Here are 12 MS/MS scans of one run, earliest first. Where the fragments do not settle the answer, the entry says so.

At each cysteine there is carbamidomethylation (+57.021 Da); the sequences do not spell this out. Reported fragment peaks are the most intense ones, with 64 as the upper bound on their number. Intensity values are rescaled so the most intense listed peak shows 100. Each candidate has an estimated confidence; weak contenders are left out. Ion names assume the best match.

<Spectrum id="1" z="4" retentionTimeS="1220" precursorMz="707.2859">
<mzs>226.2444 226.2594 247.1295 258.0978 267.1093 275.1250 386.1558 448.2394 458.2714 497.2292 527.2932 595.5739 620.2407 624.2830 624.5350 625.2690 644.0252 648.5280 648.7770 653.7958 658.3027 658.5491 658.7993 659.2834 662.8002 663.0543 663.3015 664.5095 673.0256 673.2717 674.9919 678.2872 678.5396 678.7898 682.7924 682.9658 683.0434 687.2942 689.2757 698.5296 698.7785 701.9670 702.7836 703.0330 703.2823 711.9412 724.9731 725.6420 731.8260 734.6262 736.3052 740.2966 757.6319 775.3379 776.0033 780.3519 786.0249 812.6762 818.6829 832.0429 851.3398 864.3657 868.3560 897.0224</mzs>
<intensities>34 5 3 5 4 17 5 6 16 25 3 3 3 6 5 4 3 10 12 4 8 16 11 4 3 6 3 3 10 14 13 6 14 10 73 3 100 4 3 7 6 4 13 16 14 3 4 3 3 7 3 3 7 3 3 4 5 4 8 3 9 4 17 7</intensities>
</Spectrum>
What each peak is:
y4	458.2714
y5 +S[Phospho]	625.2690
y6 +D	740.2966
y8++ +PR	497.2292
y14+++	595.5739
y18+++	736.3052
y21+++ +ESE	851.3398
y22+++ +H	897.0224
y22++++	673.0256
b2 +HH	275.1250
b5 +ESE	620.2407
b18+++	734.6262
y5-H3PO4	527.2932
y8-H3PO4++	448.2394
y12-H3PO4++	731.8260
y13-H3PO4++	775.3379
b3-H2O	386.1558
b12-H2O++	689.2757
b15-H3PO4++	868.3560
a2	247.1295
precursor-H3PO4++++	682.7924
precursor-H2O++++	702.7836
precursor-NH3++++	703.0330
y22++++ 13C	673.2717
precursor-H3PO4++++ 13C	683.0434
precursor-NH3++++ 13C	703.2823
Candidate: HHESEYGTTHSEDRS[Phospho]PRDS[Phospho]PVSR (80%); HHESEYGTTHS[Phospho]EDRSPRDS[Phospho]PVSR (5%); anything else (15%)
Positional isomers that this scan does not fully resolve.

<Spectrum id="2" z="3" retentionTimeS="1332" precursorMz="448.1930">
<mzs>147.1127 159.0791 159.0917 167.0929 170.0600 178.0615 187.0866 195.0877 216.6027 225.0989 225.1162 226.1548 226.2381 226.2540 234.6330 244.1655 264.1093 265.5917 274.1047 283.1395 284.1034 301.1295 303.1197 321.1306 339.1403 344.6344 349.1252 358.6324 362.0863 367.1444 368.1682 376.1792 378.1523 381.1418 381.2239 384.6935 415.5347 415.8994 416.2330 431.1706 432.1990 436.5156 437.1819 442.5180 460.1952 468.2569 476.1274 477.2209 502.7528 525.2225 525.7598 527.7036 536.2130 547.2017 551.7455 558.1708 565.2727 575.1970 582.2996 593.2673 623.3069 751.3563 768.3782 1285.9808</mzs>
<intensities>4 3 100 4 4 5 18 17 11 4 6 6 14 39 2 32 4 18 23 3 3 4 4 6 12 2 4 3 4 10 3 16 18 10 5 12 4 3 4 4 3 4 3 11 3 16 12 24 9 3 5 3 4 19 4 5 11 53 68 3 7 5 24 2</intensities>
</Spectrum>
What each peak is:
y1 +K	147.1127
y2 +P	244.1655
y3 +H	381.2239
y4 +S	468.2569
y4++	234.6330
y5 +N	582.2996
y6 +W	768.3782
y6++	384.6935
b2 +GH	195.0877
b3 +S[Phospho]	362.0863
b4 +N	476.1274
b5 +V	575.1970
b6++ +W	381.1418
y2-H2O	226.1548
y5-NH3	565.2727
y5-NH3++	283.1395
y6-NH3	751.3563
y6-NH3++	376.1792
y9-H3PO4++	525.7598
b3-H3PO4	264.1093
b4-H3PO4	378.1523
b5-H3PO4	477.2209
b5-NH3	558.1708
a2	167.0929
a5	547.2017
precursor-H3PO4+++	415.5347
precursor-NH3+++	442.5180
internal SH	225.0989
internal WN	301.1295
internal NSH-H2O	321.1306
internal NSH	339.1403
internal WNSH	525.2225
immonium W	159.0917
Candidate: GHS[Phospho]NVWNSHPK (99%)

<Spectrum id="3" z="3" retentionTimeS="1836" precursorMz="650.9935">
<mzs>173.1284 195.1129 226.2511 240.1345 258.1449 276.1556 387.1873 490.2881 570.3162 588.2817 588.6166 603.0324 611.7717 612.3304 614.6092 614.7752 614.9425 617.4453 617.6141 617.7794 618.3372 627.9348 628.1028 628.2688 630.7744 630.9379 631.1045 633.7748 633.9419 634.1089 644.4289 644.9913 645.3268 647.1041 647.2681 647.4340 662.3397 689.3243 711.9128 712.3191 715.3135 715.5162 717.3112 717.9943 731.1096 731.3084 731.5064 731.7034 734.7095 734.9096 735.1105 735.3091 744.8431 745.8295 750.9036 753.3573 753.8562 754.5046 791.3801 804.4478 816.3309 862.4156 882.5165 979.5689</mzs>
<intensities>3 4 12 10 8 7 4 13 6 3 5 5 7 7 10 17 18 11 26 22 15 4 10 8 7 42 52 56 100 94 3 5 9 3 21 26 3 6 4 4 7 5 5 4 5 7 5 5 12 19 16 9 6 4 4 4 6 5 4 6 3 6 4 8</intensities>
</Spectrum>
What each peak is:
y8	882.5165
y9 +P	979.5689
y9++	490.2881
y16-H3PO4++	804.4478
precursor-H3PO4+++	618.3372
precursor-H2O+++	644.9913
precursor-NH3+++	645.3268
Candidate: SGTGS[Phospho]SSSLKPPGQTRPVK (25%); SGTGSS[Phospho]SSLKPPGQTRPVK (10%); S[Phospho]GTGSSSSLKPPGQTRPVK (10%); SGTGSSS[Phospho]SLKPPGQTRPVK (5%); anything else (50%)
Positional isomers that this scan does not fully resolve.

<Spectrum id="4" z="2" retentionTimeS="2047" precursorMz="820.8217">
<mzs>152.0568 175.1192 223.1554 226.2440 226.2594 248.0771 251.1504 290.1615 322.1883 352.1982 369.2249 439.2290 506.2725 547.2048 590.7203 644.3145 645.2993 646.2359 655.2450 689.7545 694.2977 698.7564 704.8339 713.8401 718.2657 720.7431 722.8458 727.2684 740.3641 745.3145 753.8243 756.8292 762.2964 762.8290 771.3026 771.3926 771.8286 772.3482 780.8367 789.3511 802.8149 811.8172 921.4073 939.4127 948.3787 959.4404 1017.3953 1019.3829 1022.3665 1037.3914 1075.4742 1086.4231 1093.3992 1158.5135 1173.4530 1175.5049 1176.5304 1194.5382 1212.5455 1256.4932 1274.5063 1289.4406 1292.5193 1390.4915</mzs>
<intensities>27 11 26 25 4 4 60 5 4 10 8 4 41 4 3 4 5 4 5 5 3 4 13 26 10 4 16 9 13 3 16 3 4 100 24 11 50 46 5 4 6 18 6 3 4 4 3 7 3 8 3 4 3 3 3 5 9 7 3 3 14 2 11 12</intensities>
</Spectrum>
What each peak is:
y1 +R	175.1192
y2 +F	322.1883
y4 +PS	506.2725
y8	948.3787
y11 +SSS[Phospho]	1289.4406
y12 +T	1390.4915
b2 +HL	251.1504
b3 +T	352.1982
b4 +S	439.2290
y9-H3PO4	1017.3953
y12-H3PO4	1292.5193
b10-H3PO4	1037.3914
a2	223.1554
precursor-H3PO4++	771.8286
precursor-H2O++	811.8172
Candidate: HLTSSS[Phospho]TSSS[Phospho]PSFR (40%); HLTSS[Phospho]STSSS[Phospho]PSFR (20%); HLTSSSTS[Phospho]SS[Phospho]PSFR (5%); HLTSSS[Phospho]TSS[Phospho]SPSFR (5%); anything else (30%)
Positional isomers that this scan does not fully resolve.

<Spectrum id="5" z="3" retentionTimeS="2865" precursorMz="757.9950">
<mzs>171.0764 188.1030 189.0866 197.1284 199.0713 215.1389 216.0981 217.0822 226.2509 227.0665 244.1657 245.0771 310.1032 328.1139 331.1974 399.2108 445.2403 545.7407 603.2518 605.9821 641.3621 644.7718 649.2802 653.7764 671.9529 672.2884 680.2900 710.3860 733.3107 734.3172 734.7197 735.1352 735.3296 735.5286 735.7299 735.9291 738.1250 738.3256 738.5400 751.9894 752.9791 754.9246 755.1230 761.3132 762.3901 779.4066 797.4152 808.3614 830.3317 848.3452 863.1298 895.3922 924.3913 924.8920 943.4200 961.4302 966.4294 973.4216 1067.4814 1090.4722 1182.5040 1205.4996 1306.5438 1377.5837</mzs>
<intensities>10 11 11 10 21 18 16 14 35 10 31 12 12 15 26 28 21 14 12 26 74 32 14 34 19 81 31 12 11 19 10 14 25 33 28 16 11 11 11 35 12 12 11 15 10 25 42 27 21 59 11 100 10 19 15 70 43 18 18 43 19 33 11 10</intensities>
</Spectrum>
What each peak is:
y2 +PK	244.1657
y3 +S	331.1974
y4 +N	445.2403
y6 +PV	641.3621
y7 +S[Phospho]	808.3614
y8 +S	895.3922
y9 +A	966.4294
y10 +T	1067.4814
y11 +D	1182.5040
b6	761.3132
b7 +S	848.3452
b8 +L	961.4302
b9 +E	1090.4722
b9++	545.7407
b10 +D	1205.4996
b10++	603.2518
b11 +T	1306.5438
b11++	653.7764
b12 +A	1377.5837
y7-H3PO4	710.3860
y8-H3PO4	797.4152
y8-H3PO4++	399.2108
b7-H2O	830.3317
b8-H2O	943.4200
b11-H2O++	644.7718
b12-H2O++	680.2900
precursor-H2O+++	751.9894
internal DT-CO	189.0866
internal PV	197.1284
internal DT-H2O	199.0713
internal DT	217.0822
internal ED-H2O	227.0665
internal ED	245.0771
Candidate: KICEDDSLEDTASS[Phospho]PVNSPK (99%)

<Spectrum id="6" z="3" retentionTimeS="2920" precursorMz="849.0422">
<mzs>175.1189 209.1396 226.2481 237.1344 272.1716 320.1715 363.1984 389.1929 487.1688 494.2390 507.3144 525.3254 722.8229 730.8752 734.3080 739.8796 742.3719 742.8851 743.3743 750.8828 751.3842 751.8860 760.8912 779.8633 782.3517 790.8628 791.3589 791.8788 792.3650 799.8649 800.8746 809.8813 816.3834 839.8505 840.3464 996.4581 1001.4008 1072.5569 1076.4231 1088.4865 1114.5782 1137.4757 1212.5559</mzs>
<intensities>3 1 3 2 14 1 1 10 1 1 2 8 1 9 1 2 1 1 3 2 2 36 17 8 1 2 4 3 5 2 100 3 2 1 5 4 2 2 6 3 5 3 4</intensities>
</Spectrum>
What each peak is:
y1 +R	175.1189
y2 +P	272.1716
b2 +HV	237.1344
b21++	1137.4757
b21-H3PO4++	1088.4865
a2	209.1396
precursor-H3PO4+++	816.3834
Candidate: HVAQSETVGEGS[Phospho]QEGFQHVADPR (30%); HVAQS[Phospho]ETVGEGSQEGFQHVADPR (20%); HVAQSET[Phospho]VGEGSQEGFQHVADPR (10%); anything else (40%)
Positional isomers that this scan does not fully resolve.

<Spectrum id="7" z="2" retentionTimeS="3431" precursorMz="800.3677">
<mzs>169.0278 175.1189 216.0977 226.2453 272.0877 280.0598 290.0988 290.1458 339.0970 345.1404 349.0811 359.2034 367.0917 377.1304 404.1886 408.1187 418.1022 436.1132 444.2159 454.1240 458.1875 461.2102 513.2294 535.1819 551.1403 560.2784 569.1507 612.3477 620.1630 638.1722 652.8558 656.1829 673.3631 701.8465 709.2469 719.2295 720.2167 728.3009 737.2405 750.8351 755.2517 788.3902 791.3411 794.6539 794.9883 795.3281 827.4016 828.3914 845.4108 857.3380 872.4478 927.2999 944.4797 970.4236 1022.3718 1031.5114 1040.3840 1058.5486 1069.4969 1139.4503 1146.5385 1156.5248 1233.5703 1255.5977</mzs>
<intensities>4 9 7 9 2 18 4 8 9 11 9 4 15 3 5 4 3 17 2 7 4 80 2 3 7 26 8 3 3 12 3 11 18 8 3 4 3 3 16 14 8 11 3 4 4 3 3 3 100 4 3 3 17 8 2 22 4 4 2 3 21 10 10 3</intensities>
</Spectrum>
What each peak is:
y1 +R	175.1189
y3 +PS	359.2034
y6 +TTS[Phospho]	728.3009
y7 +E	857.3380
y8 +L	970.4236
y9 +V	1069.4969
y10 +S	1156.5248
y11 +V	1255.5977
b2 +TN	216.0977
b3 +E	345.1404
y10-H3PO4	1058.5486
b5-H2O	513.2294
Candidate: TNEVSVLETTS[Phospho]PSR (65%); TNEVSVLET[Phospho]TSPSR (15%); TNEVSVLETT[Phospho]SPSR (10%)
Positional isomers that this scan does not fully resolve.

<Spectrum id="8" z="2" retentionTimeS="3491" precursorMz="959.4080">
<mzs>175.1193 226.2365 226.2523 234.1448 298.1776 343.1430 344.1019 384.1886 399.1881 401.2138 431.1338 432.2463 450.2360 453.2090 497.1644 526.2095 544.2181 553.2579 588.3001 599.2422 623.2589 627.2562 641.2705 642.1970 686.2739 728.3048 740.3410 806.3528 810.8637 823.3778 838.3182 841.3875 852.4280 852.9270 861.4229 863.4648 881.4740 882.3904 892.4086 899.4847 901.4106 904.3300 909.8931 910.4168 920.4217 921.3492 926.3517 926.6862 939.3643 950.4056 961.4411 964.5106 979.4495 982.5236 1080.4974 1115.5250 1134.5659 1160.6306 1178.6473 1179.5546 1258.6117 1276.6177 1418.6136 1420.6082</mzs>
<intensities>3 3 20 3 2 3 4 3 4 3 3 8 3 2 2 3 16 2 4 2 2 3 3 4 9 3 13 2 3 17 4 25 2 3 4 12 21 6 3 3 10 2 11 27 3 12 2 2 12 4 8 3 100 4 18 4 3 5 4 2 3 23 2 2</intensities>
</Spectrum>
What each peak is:
y2 +SK	234.1448
y4 +PT	432.2463
y5 +S[Phospho]	599.2422
y6 +S	686.2739
y8 +PV	882.3904
y9 +P	979.4495
y10 +T	1080.4974
y11 +V	1179.5546
y12 +P	1276.6177
b5	642.1970
b7 +PV	838.3182
b8 +T	939.3643
y6-H3PO4	588.3001
y9-H3PO4	881.4740
y9-H2O	961.4411
y10-H3PO4	982.5236
y12-H3PO4	1178.6473
y12-H2O	1258.6117
y15-NH3++	810.8637
b4-H3PO4	384.1886
b5-H3PO4	544.2181
b6-H3PO4	641.2705
b7-H3PO4	740.3410
b8-H3PO4	841.3875
b8-H2O	921.3492
b11-H3PO4	1134.5659
precursor-H3PO4++	910.4168
precursor-H2O++	950.4056
internal PVT	298.1776
Candidate: IS[Phospho]NSCPVTPPVSS[Phospho]PTSK (50%); ISNS[Phospho]CPVTPPVSS[Phospho]PTSK (45%)
Positional isomers that this scan does not fully resolve.

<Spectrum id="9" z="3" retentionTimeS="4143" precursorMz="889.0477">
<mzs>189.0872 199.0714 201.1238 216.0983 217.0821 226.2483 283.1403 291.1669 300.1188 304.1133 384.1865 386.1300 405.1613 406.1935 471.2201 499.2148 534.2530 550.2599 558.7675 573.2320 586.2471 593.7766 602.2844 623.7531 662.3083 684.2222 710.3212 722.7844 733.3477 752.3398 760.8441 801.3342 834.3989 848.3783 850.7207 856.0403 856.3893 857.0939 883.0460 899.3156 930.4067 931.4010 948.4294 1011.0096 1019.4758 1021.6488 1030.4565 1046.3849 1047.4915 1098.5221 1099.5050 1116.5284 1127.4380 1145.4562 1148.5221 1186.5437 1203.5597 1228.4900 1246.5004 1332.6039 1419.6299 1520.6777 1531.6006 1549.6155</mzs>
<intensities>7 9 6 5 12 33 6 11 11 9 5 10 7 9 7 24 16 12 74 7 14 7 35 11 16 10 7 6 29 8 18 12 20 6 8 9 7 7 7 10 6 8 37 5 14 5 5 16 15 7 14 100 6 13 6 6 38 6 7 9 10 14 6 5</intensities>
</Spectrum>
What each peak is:
y3 +SGK	291.1669
y4 +D	406.1935
y5 +Q	534.2530
y6 +Q	662.3083
y7 +A	733.3477
y8 +T	834.3989
y9 +N	948.4294
y10 +A	1019.4758
y11 +P	1116.5284
y11++	558.7675
y12 +S	1203.5597
y12++	602.2844
y13 +E	1332.6039
y14 +S	1419.6299
y14++	710.3212
y15 +T	1520.6777
y15++	760.8441
b6	684.2222
b8 +SQ	899.3156
b9 +F	1046.3849
b10 +V	1145.4562
b11 +T	1246.5004
b14 +SES	1549.6155
y11-H2O	1098.5221
y11-NH3	1099.5050
y11-NH3++	550.2599
y12-NH3	1186.5437
y12-NH3++	593.7766
y15-NH3++	752.3398
b4-H3PO4	386.1300
b5-H3PO4	499.2148
b6-H3PO4	586.2471
b8-H3PO4	801.3342
b10-H2O	1127.4380
b11-H3PO4	1148.5221
b11-H2O	1228.4900
b14-H2O	1531.6006
precursor-H3PO4+++	856.3893
precursor-H2O+++	883.0460
internal TS	189.0872
internal SE-H2O	199.0714
internal LS	201.1238
internal SQ	216.0983
internal SE	217.0821
internal PAN	283.1403
internal SES	304.1133
internal PANT	384.1865
internal TSES	405.1613
Candidate: SDNS[Phospho]LSSQFVTSESPANTAQQDSGK (50%); S[Phospho]DNSLSSQFVTSESPANTAQQDSGK (40%); SDNSLS[Phospho]SQFVTSESPANTAQQDSGK (5%)
Positional isomers that this scan does not fully resolve.

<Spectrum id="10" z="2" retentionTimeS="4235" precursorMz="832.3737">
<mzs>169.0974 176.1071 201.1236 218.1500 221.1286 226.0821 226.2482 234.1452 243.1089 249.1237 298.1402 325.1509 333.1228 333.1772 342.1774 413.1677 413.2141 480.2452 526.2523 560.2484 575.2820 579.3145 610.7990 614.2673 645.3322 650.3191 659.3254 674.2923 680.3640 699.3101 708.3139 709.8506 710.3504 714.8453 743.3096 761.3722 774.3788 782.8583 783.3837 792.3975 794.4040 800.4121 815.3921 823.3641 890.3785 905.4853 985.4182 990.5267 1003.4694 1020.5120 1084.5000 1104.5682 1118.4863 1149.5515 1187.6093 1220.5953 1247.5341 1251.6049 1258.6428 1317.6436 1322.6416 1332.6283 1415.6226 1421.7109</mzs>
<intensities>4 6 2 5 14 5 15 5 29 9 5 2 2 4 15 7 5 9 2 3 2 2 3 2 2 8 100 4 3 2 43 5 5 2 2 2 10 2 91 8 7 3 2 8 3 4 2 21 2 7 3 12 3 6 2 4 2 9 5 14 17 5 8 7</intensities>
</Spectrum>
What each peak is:
y2 +SK	234.1452
y5 +RGS[Phospho]	614.2673
y6 +E	743.3096
y7 +F	890.3785
y8 +I	1003.4694
y9 +D	1118.4863
y10 +E	1247.5341
y12 +PA	1415.6226
y12++	708.3139
b2 +FT	249.1237
y6-H3PO4	645.3322
y7-H3PO4	792.3975
y8-H3PO4	905.4853
y9-H3PO4	1020.5120
y10-H3PO4	1149.5515
y10-H3PO4++	575.2820
y11-H3PO4	1220.5953
y11-H3PO4++	610.7990
y12-H3PO4	1317.6436
y12-H3PO4++	659.3254
y12-H2O++	699.3101
y13-H3PO4++	709.8506
b12-H3PO4	1332.6283
a2	221.1286
precursor-H3PO4++	783.3837
precursor-H2O++	823.3641
internal PA	169.0974
internal PAE	298.1402
internal PAED	413.1677
internal PAEDI	526.2523
y13-H3PO4++ 13C	710.3504
Candidate: FTPAEDIFERGS[Phospho]SK (95%)
Likely also present: NQVAM[Oxidation]NPVNTVFDAK (2+, m/z 832.41): y2 218.1500, b2 243.1089, y3 333.1772, b3 342.1774, b4 413.2141, y4 480.2452, b5 560.2484, y5 579.3145, b6 674.2923, y6 680.3640, y7 794.4040, y9 990.5267, y10 1104.5682, y11 1251.6049, y12 1322.6416, y13 1421.7109

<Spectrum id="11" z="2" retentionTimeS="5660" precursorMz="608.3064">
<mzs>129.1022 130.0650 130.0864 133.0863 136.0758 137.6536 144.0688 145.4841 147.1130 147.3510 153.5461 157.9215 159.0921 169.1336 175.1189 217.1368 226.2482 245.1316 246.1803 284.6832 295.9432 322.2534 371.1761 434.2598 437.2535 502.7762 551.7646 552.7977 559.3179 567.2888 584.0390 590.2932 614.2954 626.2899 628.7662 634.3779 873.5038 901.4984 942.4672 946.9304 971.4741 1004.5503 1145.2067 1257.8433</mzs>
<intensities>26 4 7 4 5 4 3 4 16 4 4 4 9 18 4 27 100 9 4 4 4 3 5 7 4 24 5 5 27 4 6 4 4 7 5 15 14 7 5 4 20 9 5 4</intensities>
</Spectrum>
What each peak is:
y1 +K	147.1130
y2 +V	246.1803
y4 +ST	434.2598
y6 +SI	634.3779
y9 +S[Phospho]GL	971.4741
y10++ +M	551.7646
b2 +LM	245.1316
y1-H2O	129.1022
y1-NH3	130.0864
y9-H3PO4	873.5038
y9-H3PO4++	437.2535
y10-H3PO4	1004.5503
y10-H3PO4++	502.7762
b4-H3PO4	371.1761
a2	217.1368
precursor-H3PO4++	559.3179
Candidate: LMS[Phospho]GLSISTVK (99%)

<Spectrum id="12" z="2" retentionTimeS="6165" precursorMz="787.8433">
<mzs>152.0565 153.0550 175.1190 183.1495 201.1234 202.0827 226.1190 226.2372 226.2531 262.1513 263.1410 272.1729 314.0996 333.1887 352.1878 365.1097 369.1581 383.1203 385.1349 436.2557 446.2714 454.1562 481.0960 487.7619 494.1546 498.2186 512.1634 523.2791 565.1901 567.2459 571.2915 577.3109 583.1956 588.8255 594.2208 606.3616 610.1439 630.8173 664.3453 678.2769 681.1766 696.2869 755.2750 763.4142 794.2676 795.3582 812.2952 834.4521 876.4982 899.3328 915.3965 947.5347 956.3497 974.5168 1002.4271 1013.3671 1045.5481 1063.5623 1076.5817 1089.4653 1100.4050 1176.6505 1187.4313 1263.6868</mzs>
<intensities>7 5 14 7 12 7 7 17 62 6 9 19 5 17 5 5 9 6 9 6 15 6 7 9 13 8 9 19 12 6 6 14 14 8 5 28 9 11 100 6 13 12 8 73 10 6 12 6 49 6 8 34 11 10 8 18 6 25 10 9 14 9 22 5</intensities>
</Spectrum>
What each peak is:
y1 +R	175.1190
y2 +S	262.1513
y3 +A	333.1887
y4 +L	446.2714
y5 +M	577.3109
y6 +S	664.3453
y7 +V	763.4142
y8 +L	876.4982
y9 +A	947.5347
y10 +E	1076.5817
y12-H3PO4++	630.8173
b4-H2O	481.0960
b5-H2O	610.1439
b6-H2O	681.1766
b7-H2O	794.2676
Candidate: ESS[Phospho]DEALVSMLASR (70%); ES[Phospho]SDEALVSMLASR (30%)
Positional isomers that this scan does not fully resolve.

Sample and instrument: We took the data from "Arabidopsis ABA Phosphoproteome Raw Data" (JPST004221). The sample was sourced from Arabidopsis thaliana. Digest: trypsin. These are HCD spectra acquired on Q Exactive.